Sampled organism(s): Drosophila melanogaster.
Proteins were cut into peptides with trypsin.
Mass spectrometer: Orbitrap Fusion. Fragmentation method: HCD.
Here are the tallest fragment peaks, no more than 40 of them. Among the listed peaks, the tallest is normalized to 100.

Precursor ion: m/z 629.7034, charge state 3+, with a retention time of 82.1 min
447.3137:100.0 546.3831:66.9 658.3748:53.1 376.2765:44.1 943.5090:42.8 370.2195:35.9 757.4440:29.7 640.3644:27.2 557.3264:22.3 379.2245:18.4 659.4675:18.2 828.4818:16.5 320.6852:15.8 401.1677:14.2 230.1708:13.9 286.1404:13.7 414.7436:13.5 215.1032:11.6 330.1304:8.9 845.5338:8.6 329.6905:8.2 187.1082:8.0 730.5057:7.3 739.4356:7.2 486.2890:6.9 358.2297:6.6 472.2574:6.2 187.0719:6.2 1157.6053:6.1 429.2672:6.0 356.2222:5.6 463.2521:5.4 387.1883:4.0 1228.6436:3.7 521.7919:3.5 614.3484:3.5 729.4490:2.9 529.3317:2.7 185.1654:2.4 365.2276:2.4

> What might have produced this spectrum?
1) (tmt)-QAGATVADVDALVAK(tmt) (99%)

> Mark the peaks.
187.0719 int. AD, 187.1082 int. DV-CO, 215.1032 int. DV, 230.1708 tag ion, 286.1404 int. VAD, 330.1304 int. DVD, 358.2297 b1, 376.2765 y1, 387.1883 int. TVAD, 401.1677 int. ADVD, 429.2672 b2, 447.3137 y2, 486.2890 b3, 529.3317 a4, 546.3831 y3, 557.3264 b4, 640.3644 b5-H2O, 658.3748 b5, 659.4675 y4, 729.4490 a6, 730.5057 y5, 739.4356 b6-H2O, 757.4440 b6, 828.4818 b7, 845.5338 y6, 943.5090 b8, 1157.6053 b10, 1228.6436 b11

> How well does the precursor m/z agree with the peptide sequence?
The theoretical value, m/z 629.7032, yields a relative error of +0.3 ppm.

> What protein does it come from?
Electron transfer flavoprotein subunit beta (Etfb, Q8MR58), residues 233 to 247.